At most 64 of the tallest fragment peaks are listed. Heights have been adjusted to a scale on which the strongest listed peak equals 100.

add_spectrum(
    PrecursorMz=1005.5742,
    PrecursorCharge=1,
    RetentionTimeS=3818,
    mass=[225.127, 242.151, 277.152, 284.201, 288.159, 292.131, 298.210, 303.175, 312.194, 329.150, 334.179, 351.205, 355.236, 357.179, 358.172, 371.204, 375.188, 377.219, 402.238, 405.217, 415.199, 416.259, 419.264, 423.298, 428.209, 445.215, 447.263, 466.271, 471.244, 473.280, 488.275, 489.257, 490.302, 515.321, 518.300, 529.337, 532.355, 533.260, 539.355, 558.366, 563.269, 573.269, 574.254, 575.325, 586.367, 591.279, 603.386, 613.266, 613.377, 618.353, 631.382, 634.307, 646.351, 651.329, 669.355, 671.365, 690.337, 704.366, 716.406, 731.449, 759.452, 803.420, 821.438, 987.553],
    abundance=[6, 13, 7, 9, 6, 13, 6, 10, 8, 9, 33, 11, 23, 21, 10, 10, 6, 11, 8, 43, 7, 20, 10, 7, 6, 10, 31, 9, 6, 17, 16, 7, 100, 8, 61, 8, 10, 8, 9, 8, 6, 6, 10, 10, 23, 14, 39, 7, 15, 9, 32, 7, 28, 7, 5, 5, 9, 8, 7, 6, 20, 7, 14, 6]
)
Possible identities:
#1 ALLGYLQEV	80%
#2 ALGYLLGAID	20%
Another sequence also explains some of the peaks.
Precursor neutral mass: 1004.567 Da
Ions assigned (top candidate): 490.30 a5, 518.30 b5, 405.22 internal YLQ, 603.39 a6, 334.18 internal LGY, 631.38 b6, 447.26 internal LLGY, 355.24 b4, 357.18 y3-H2O, 759.45 b7, 488.28 y4, 613.38 b6-H2O, 821.44 y7, 284.20 internal LLG, 690.34 y6-H2O, 803.42 y7-H2O, 634.31 y5-NH3, 651.33 y5, 731.45 a7, 987.55 parent-H2O, 471.24 y4-NH3, 298.21 b3, 375.19 y3

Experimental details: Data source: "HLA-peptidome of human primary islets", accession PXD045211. The sample is from Homo sapiens. Conditions of this sample: material: pancreatic islets; clinical group: non-diabetic donor; treatment: none (untreated); extract: HLA class I-bound peptides (W6/32 immunoprecipitation). The peptides went into the measurement without being digested by a protease. What were the spectra measured on? timsTOF SCP.